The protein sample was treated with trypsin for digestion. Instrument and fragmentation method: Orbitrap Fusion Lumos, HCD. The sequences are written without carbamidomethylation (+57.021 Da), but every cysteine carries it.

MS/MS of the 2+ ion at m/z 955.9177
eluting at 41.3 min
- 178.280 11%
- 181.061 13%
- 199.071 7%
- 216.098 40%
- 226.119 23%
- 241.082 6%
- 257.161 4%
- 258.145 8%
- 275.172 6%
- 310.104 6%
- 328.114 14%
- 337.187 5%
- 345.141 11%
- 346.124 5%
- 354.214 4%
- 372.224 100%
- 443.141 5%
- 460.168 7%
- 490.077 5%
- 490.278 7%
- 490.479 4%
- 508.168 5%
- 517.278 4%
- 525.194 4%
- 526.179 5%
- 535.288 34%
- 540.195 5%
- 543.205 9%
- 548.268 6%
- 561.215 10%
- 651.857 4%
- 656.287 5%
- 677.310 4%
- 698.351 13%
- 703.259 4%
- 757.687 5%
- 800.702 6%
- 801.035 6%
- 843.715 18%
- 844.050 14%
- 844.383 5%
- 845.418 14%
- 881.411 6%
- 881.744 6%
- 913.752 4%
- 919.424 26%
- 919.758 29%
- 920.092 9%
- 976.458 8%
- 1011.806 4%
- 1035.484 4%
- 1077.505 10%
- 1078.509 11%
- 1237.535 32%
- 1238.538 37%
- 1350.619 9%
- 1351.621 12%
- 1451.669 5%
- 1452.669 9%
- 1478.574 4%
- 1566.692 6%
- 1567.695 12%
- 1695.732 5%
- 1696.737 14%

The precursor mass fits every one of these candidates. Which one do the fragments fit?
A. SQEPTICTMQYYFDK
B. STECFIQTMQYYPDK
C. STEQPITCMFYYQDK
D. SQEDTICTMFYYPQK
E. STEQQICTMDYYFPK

The answer is D.

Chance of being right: 0.99
Peak identities:
* 199.071 = b2-NH3
* 216.098 = b2
* 226.119 = int PQ
* 257.161 = y2-H2O
* 258.145 = y2-NH3
* 275.172 = y2
* 328.114 = b3-NH3
* 345.141 = b3
* 346.124 = int EDT
* 354.214 = y3-H2O
* 372.224 = y3
* 443.141 = b4-NH3
* 460.168 = b4
* 517.278 = y4-H2O
* 535.288 = y4
* 540.195 = int CTMF
* 543.205 = b5-H2O
* 561.215 = b5
* 656.287 = b6-H2O
* 698.351 = y5
* 845.418 = y6
* 976.458 = y7
* 1077.505 = y8
* 1078.509 = y8 iso1
* 1237.535 = y9
* 1238.538 = y9 iso1
* 1350.619 = y10
* 1351.621 = y10 iso1
* 1451.669 = y11
* 1566.692 = y12
* 1695.732 = y13